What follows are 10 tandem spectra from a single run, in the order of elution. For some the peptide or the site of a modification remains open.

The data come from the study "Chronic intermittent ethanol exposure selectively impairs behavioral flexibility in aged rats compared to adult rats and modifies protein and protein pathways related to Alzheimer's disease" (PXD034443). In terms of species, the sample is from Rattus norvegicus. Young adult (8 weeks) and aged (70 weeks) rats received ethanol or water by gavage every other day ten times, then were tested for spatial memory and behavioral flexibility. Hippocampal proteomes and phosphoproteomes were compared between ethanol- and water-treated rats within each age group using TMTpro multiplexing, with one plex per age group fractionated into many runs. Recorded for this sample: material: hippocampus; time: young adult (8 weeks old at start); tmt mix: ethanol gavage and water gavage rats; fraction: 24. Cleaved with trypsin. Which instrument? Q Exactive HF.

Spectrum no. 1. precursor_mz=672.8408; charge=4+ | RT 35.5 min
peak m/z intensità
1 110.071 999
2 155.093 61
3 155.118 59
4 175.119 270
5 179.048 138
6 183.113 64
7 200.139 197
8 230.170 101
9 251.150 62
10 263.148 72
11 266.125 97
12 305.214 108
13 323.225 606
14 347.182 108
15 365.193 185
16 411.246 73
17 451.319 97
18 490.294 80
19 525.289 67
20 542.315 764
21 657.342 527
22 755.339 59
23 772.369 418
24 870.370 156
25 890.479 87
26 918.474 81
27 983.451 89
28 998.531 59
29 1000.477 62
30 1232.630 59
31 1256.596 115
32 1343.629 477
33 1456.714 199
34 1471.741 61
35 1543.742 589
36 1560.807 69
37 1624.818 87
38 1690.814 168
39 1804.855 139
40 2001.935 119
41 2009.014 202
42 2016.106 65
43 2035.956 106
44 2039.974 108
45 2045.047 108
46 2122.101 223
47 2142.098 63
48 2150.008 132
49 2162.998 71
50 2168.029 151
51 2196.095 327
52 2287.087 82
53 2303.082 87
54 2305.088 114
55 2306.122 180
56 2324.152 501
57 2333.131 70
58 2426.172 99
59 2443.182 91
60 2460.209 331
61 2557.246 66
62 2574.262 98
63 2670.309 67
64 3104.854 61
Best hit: [TMTpro]-NLHQSNFSLSGAQIDDN[Deamidated]NPRR
Conf.: confident, 99%
From protein: Dihydropyrimidinase-related protein 1 (Crmp1, Q62950)
Residues: 533-553
Protein's organism: Rattus norvegicus
Order taken from the database: N1-S5, G11-A12, I14-D15, N18-R20
Interpreted peaks: y1 at 175.119 | y4 at 542.315 | y5 at 657.342 | y6 at 772.369 | y8 at 1000.477 | y11 at 1256.596 | y12 at 1343.629 | y13 at 1456.714 | y14 at 1543.742 | y15 at 1690.814 | y16 at 1804.855 | b6 at 998.531 | b8 at 1232.630 | b12 at 1560.807 | y3-17 at 411.246 | y4-17 at 525.289 | y4-17^2+ at 263.148 | y6-17 at 755.339 | y7-17 at 870.370 | y8-17 at 983.451 | y18-18 at 2001.935 | internal LH at 251.150 | internal HQ at 266.125 | immonium H at 110.071 | intact tag at 305.214

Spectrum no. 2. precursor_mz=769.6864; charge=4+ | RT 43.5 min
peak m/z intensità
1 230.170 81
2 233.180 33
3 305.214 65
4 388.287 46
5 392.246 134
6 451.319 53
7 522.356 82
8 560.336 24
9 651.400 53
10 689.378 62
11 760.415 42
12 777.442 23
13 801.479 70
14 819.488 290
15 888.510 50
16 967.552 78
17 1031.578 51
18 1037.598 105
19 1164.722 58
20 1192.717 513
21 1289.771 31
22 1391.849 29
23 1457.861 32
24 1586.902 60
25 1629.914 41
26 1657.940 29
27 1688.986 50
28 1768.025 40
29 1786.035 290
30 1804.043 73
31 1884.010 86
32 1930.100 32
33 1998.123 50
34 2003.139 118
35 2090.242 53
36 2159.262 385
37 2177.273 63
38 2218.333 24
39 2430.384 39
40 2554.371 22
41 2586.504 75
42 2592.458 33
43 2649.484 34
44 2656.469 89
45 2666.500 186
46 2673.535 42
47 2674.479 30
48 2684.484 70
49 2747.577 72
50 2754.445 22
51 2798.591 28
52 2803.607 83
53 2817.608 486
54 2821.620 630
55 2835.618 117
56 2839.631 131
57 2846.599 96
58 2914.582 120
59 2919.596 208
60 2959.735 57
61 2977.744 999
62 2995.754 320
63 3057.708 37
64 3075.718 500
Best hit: [TMTpro]-SPAEAK[TMTpro]PPAEAK[TMTpro]S[Phospho]PAEAK[TMTpro]
Conf.: confident, 99%
From protein: Neurofilament heavy polypeptide (Nefh, P16884)
Residues: 720-737
Protein's organism: Rattus norvegicus
Order taken from the database: P2-A3, P8-A9, P14-A15
Interpreted peaks: y1 at 451.319 | y2 at 522.356 | y3 at 651.400 | y5 at 819.488 | y12 at 1884.010 | y17 at 2684.484 | b1 at 392.246 | b3 at 560.336 | b4 at 689.378 | b5 at 760.415 | b6 at 1192.717 | b7 at 1289.771 | b9 at 1457.861 | b10 at 1586.902 | b11 at 1657.940 | b12 at 2090.242 | b16 at 2554.371 | y5-18 at 801.479 | y6-98 at 888.510 | y8-98 at 1391.849 | y11-98 at 1688.986 | y12-98 at 1786.035 | y13-98 at 2218.333 | y17-98 at 2586.504 | b13-98 at 2159.262 | a6 at 1164.722 | precursor at 3075.718 | intact tag at 305.214

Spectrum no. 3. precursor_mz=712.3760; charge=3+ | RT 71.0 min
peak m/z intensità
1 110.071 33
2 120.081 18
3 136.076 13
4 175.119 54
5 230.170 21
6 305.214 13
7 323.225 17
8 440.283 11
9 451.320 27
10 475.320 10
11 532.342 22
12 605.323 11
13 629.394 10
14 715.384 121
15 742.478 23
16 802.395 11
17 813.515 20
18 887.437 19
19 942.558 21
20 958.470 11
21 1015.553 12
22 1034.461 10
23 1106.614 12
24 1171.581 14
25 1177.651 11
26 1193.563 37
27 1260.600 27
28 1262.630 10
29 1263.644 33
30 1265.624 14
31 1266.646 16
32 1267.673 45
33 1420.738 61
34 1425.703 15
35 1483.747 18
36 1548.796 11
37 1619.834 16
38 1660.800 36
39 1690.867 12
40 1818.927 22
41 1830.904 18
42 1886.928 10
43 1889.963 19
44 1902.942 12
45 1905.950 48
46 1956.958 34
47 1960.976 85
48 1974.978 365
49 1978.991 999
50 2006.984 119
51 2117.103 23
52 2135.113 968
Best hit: [TMTpro]-GLGPLAEAAAAGDGAAAAGAAR and a sodium ion in place of a proton (+21.982 Da), position not fixed by the fragments
Conf.: probable, 90%
Interpreted peaks: y1 at 175.119 | y9 at 715.384 | y11 at 887.437 | y12 at 958.470 | y15 at 1171.581 | y19^2+ at 802.395 | y20 at 1660.800 | b2 at 475.320 | b3 at 532.342 | b4 at 629.394 | b5 at 742.478 | b6 at 813.515 | b9 at 1106.614 | b10 at 1177.651 | b13 at 1420.738 | b15 at 1548.796 | b16 at 1619.834 | b17 at 1690.867 | b19 at 1818.927 | b20 at 1889.963 | precursor at 2135.113 | intact tag at 305.214

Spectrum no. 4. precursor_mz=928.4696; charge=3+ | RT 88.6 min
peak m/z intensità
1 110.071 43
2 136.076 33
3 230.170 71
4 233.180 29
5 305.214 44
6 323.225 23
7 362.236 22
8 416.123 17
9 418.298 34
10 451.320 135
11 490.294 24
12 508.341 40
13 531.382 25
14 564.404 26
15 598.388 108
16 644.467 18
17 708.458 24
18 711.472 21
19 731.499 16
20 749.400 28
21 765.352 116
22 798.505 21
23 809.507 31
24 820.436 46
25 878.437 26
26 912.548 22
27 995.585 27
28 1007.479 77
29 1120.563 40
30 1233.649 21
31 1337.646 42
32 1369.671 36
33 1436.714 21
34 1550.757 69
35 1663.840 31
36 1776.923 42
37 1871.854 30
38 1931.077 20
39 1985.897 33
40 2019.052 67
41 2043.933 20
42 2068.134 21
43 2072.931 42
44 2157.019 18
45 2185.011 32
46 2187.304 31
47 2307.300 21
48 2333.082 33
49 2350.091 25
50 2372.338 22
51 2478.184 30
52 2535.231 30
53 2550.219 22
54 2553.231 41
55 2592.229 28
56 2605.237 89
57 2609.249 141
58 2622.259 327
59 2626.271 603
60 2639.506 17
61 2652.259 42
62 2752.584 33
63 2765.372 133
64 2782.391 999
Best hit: [TMTpro]-GQC[Carbamidomethyl]DLELINVC[Carbamidomethyl]NENSLFK[TMTpro] and a sodium ion in place of a proton (+21.982 Da), position not fixed by the fragments
Conf.: probable, 90%
From protein: Clathrin heavy chain 1 (Cltc, P11442)
Residues: 924-941
Protein's organism: Rattus norvegicus
Interpreted peaks: y1 at 451.320 | y2 at 598.388 | y3 at 711.472 | y4 at 798.505 | y5 at 912.548 | y8 at 1337.646 | y9 at 1436.714 | y10 at 1550.757 | y11 at 1663.840 | y12 at 1776.923 | y14 at 2019.052 | b1 at 362.236 | b2 at 490.294 | b4 at 765.352 | b5 at 878.437 | b6 at 1007.479 | b7 at 1120.563 | b8 at 1233.649 | b13 at 1871.854 | b14 at 1985.897 | b15 at 2072.931 | b17 at 2333.082 | intact tag at 305.214

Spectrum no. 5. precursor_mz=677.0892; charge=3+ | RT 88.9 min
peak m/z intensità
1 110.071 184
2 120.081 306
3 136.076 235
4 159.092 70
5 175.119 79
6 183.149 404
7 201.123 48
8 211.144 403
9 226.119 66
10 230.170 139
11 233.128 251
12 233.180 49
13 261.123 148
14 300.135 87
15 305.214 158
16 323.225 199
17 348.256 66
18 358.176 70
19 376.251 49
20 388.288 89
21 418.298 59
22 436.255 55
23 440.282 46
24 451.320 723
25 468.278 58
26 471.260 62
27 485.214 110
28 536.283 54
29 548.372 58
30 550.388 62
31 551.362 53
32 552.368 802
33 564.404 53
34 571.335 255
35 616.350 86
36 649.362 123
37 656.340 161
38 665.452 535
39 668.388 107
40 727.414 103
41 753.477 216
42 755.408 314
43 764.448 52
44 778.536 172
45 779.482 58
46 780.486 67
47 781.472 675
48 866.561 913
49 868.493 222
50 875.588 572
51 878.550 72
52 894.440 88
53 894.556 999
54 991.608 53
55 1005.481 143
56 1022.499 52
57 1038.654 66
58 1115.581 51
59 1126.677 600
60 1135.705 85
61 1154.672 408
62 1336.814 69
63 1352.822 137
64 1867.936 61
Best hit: RFPVAPLIPYPLITK[TMTpro]
Conf.: confident, 99%
Order taken from the database: R1-A5
Interpreted peaks: y1 at 451.320 | y2 at 552.368 | y3 at 665.452 | y4 at 778.536 | y5 at 875.588 | y6 at 1038.654 | y7 at 1135.705 | b5 at 571.335 | b6 at 668.388 | b7 at 781.472 | b8 at 894.556 | b9 at 991.608 | b10 at 1154.672 | b7-17 at 764.448 | a7 at 753.477 | a8 at 866.561 | a10 at 1126.677 | internal PL-28 at 183.149 | internal PL at 211.144 | internal PY-28 at 233.128 | internal PY at 261.123 | internal PYP at 358.176 | internal IPYP at 471.260 | immonium F at 120.081 | immonium Y at 136.076 | intact tag at 305.214

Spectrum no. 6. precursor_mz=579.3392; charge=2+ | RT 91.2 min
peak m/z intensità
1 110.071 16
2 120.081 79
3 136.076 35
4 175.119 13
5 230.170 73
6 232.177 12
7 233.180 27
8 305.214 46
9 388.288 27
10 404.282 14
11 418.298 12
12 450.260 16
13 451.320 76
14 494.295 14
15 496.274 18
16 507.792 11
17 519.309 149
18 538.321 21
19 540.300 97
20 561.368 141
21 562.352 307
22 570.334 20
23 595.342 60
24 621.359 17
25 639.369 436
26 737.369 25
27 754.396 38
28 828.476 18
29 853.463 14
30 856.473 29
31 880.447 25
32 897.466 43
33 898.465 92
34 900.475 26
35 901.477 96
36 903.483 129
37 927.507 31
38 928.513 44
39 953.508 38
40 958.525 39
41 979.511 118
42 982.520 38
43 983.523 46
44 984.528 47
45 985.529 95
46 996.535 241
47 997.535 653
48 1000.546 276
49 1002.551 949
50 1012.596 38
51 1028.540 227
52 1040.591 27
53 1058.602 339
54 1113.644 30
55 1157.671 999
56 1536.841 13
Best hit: no reliable match

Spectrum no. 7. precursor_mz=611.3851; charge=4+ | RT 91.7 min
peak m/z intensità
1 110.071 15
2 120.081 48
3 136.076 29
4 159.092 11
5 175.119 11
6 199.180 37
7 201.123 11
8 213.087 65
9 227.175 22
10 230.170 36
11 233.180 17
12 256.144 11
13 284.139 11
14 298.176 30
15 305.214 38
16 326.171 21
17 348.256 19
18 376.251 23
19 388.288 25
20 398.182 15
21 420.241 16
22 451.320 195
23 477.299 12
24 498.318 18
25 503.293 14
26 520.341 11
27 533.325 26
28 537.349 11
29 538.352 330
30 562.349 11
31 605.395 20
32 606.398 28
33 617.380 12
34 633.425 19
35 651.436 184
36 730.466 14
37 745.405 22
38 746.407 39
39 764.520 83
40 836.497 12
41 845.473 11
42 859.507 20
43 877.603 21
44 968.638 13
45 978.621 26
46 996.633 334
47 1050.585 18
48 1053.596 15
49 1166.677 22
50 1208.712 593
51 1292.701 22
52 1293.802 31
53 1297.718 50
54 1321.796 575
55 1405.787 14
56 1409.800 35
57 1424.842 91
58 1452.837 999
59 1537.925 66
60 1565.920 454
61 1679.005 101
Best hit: [TMTpro]-ATSK[TMTpro]PDIMIILLSK[TMTpro]
Conf.: confident, 99%
From protein: Protein TANC2 (Tanc2, F1LTE0)
Residues: 1233-1246
Protein's organism: Rattus norvegicus
Cleavage: one end was not made by the enzyme
Order taken from the database: S3-K4, P5-D6
Interpreted peaks: y1 at 451.320 | y2 at 538.352 | y3 at 651.436 | y4 at 764.520 | y5 at 877.603 | b1 at 376.251 | b2 at 477.299 | b4 at 996.633 | b6 at 1208.712 | b7 at 1321.796 | b8 at 1452.837 | b9 at 1565.920 | b10 at 1679.005 | y2-18 at 520.341 | y3-18 at 633.425 | b4-18 at 978.621 | a1 at 348.256 | a4 at 968.638 | a7 at 1293.802 | a8 at 1424.842 | a9 at 1537.925 | internal II-28 at 199.180 | internal LS at 201.123 | internal PD at 213.087 | internal II at 227.175 | internal PDI at 326.171 | intact tag at 305.214

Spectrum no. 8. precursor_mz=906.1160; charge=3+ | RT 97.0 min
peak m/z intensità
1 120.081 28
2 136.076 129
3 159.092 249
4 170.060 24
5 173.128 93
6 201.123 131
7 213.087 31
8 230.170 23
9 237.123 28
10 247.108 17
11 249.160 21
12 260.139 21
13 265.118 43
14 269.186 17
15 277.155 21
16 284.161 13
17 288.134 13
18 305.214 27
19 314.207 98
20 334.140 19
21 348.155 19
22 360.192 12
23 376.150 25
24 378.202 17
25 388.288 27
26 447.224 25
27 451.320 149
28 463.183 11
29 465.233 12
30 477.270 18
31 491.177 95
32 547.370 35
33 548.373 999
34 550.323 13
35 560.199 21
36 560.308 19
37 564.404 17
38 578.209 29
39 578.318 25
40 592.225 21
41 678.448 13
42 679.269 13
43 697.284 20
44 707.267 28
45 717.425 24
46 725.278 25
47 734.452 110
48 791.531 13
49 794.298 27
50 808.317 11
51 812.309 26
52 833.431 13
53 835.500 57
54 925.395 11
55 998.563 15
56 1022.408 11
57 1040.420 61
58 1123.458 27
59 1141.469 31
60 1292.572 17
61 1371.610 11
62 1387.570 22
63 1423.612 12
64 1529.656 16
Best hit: SLIYTPDYDSFSLDTYTWPK[TMTpro]
Conf.: probable, 90%
Order taken from the database: S1-L2, P6-T15
Interpreted peaks: y1 at 451.320 | y2 at 548.373 | y3 at 734.452 | y4 at 835.500 | y5 at 998.563 | b2 at 201.123 | b3 at 314.207 | b4 at 477.270 | b5 at 578.318 | y3-17 at 717.425 | b5-18 at 560.308 | b12-18 at 1371.610 | a2 at 173.128 | a5 at 550.323 | internal PD at 213.087 | internal YT-28 at 237.123 | internal YT-18 at 247.108 | internal IY-28 at 249.160 | internal TW-28 at 260.139 | internal YT at 265.118 | internal IY at 277.155 | internal TW at 288.134 | internal IYT-18 at 360.192 | internal PDY at 376.150 | internal IYT at 378.202 | internal PDYD at 491.177 | internal PDYDS at 578.209 | internal PDYDSF at 725.278 | immonium F at 120.081 | immonium Y at 136.076 | immonium W at 159.092 | intact tag at 305.214

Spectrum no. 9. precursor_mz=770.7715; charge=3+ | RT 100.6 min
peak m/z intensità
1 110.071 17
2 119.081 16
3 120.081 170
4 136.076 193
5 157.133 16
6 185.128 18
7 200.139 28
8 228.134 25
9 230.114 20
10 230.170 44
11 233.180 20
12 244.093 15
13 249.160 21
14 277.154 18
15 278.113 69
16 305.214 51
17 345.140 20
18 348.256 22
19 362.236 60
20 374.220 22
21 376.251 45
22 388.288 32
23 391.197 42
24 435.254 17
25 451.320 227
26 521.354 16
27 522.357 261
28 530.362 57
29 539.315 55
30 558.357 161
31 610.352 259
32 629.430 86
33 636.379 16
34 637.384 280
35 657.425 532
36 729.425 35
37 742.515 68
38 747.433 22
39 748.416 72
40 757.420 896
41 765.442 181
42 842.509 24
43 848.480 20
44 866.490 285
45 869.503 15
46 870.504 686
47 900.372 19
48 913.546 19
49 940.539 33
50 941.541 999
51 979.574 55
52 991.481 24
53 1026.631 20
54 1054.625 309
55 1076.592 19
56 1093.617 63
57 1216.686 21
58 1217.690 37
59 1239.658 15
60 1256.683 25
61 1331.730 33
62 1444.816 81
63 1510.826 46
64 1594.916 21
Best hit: [TMTpro]-AYAFLALYNLTQDAK[TMTpro]
Conf.: confident, 99%
From protein: Glutathione S-transferase LANCL1 (Lancl1, Q9QX69)
Residues: 329-343
Protein's organism: Rattus norvegicus
Cleavage: one end was not made by the enzyme
Order taken from the database: none
Interpreted peaks: y1 at 451.320 | y2 at 522.357 | y3 at 637.384 | y4 at 765.442 | y5 at 866.490 | y6 at 979.574 | y7 at 1093.617 | y8 at 1256.683 | b1 at 376.251 | b2 at 539.315 | b3 at 610.352 | b4 at 757.420 | b5 at 870.504 | b6 at 941.541 | b7 at 1054.625 | b8 at 1217.690 | b9 at 1331.730 | b10 at 1444.816 | y4-18 at 747.433 | y4-17 at 748.416 | y4-18^2+ at 374.220 | y5-18 at 848.480 | y7-17 at 1076.592 | y8-17 at 1239.658 | a1 at 348.256 | a4 at 729.425 | a5 at 842.509 | a6 at 913.546 | a7 at 1026.631 | internal LA-28 at 157.133 | internal LA at 185.128 | internal NL-28 at 200.139 | internal NL at 228.134 | internal TQ at 230.114 | internal QD at 244.093 | internal LY-28 at 249.160 | internal LY at 277.154 | internal YN at 278.113 | internal TQD at 345.140 | internal LYN at 391.197 | immonium F at 120.081 | immonium Y at 136.076 | intact tag at 305.214

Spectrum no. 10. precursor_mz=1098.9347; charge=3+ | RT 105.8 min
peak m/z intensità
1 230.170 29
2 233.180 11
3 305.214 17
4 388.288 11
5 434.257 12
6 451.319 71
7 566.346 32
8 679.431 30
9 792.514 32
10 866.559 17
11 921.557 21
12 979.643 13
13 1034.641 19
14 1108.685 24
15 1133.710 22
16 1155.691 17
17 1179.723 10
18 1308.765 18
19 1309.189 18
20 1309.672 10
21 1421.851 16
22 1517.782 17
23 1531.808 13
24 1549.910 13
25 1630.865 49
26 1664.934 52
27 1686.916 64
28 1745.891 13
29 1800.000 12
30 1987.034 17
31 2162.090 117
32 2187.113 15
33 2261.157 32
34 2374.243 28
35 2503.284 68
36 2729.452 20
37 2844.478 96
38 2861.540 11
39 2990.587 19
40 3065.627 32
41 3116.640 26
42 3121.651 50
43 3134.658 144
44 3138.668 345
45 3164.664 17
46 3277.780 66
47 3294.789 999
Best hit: [TMTpro]-EK[TMTpro]IEAELQDIC[Carbamidomethyl]SDVLELLDK[TMTpro], carrying a sodium ion in place of a proton (+21.982 Da) at an undetermined site
Conf.: probable, 90%
From protein: 14-3-3 protein beta/alpha (Ywhab, P35213)
Residues: 86-105
Protein's organism: Rattus norvegicus
Interpreted peaks: y1 at 451.319 | y2 at 566.346 | y3 at 679.431 | y4 at 792.514 | y5 at 921.557 | y6 at 1034.641 | y7 at 1133.710 | y10 at 1517.782 | y11 at 1630.865 | y12 at 1745.891 | y14 at 1987.034 | y16 at 2187.113 | y19 at 2861.540 | b1 at 434.257 | b2 at 866.559 | b3 at 979.643 | b4 at 1108.685 | b5 at 1179.723 | b6 at 1308.765 | b7 at 1421.851 | b8 at 1549.910 | b9 at 1664.934 | b13 at 2162.090 | b14 at 2261.157 | b15 at 2374.243 | b16 at 2503.284 | b18 at 2729.452 | b19 at 2844.478 | precursor at 3294.789 | intact tag at 305.214